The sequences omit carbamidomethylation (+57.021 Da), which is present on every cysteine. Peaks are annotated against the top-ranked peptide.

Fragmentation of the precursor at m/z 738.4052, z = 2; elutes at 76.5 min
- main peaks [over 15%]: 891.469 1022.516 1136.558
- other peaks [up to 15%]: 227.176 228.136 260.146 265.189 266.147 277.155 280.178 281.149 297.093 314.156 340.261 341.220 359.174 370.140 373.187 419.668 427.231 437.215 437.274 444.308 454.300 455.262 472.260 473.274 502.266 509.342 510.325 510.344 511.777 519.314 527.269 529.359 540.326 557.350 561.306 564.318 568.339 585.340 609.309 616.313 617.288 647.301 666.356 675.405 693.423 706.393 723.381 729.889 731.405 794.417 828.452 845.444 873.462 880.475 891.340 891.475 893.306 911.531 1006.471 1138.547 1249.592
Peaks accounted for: y8 at 891.469 | y10 at 1136.558 | y9 at 1022.516 | b4 at 454.300 | int. LINM at 472.260 | y7 at 794.417 | int. INM at 359.174 | int. LIN at 341.220 | y8-H2O at 873.462 | y6 at 723.381 | a5 at 557.350 | int. IN at 228.136 | b4-NH3 at 437.274 | b5 at 585.340 | int. PAGYI at 502.266 | b3 at 340.261 | y5 at 666.356 | int. YI at 277.155 | y11-H2O^2 at 616.313 | p-NH3^2 at 729.889 | y3-NH3 at 373.187 | b2 at 227.176
Likeliest peptide: ILINMPAGYISQR
Certainty: 99%
Modifications: none
Elemental formula: C66H110N18O18S
Precursor mass error: -0.5 ppm
Intensity explained: 67%
Backbone bonds with an ion: 7 of 12
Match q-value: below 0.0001
Protein match: Putative 3-oxoacyl-[acyl-carrier-protein] synthase, mitochondrial (SPBC887.13c, O94297)
Residues: 144-156
Organism: Schizosaccharomyces pombe

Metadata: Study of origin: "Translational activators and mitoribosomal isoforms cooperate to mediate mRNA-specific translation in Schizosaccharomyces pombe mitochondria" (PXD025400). This one is from Schizosaccharomyces pombe 927. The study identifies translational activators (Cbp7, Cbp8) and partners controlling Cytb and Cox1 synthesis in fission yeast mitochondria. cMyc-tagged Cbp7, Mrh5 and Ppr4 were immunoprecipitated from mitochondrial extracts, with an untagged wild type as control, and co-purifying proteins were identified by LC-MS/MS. Anti-cMyc immunoprecipitation from mitochondria (Mg2+), short SDS-PAGE migration, Coomassie staining, in-gel trypsin digestion; nanoElute C18 Aurora column 100 min gradient, timsTOF Pro PASEF DDA, m/z 100-1700. Sample conditions: material: mitochondria; extract: anti-cMyc immunoprecipitate. The peptides result from digestion with trypsin. What were the spectra measured on? timsTOF Pro.